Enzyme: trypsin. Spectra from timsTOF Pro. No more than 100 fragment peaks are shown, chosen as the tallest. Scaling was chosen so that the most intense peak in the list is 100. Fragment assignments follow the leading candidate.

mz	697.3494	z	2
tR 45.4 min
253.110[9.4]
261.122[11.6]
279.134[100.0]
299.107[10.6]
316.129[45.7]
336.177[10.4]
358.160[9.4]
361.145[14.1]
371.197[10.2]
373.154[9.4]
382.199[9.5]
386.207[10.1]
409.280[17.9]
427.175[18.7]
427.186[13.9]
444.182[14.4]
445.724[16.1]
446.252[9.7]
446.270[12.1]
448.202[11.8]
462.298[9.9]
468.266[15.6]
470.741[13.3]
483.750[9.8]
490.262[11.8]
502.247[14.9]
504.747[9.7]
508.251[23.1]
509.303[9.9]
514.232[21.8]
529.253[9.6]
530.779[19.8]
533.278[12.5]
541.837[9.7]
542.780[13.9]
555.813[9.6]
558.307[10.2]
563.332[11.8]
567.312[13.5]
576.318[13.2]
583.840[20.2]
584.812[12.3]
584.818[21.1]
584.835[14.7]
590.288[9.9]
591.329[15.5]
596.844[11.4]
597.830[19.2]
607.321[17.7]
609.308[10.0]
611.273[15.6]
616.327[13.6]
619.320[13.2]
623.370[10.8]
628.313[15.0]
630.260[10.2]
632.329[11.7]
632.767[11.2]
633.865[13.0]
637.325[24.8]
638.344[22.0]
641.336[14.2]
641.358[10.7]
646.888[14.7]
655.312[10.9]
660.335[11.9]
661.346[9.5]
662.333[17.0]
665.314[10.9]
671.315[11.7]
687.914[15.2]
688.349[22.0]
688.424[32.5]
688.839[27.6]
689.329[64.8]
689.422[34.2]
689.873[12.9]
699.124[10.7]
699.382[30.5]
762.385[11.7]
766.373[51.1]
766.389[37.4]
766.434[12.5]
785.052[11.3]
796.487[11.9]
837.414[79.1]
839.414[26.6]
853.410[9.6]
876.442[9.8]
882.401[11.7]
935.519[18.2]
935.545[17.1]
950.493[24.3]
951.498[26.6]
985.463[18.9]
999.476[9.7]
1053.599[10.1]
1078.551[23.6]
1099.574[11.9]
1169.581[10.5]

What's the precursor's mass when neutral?
1392.684 Da, i.e. (m/z − 1.00728) × 2.

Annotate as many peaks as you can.
- y5, 637.325
- y6 +E, 766.373
- y7 +A, 837.414
- y8 +L, 950.493
- y9 +Q, 1078.551
- b2 +WE, 316.129
- b3 +Q, 444.182
- b5 +LA, 628.313
- y4-NH3, 533.278
- y5-H2O, 619.320
- y9-H2O^2+, 530.779
- b5-NH3, 611.273
- prec-H2O^2+, 688.349
- prec-NH3^2+, 688.839
- y8 iso1, 951.498

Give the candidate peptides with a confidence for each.
WEQLAESDFIR (confidence 0.90)

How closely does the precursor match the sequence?
The m/z calculates to 697.3410, so the error is +12.1 ppm.

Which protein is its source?
DUF3256 family protein (DWW04_18770, A0A412YX01), residues 121 to 131 (not unique: other genes encoding it, 1).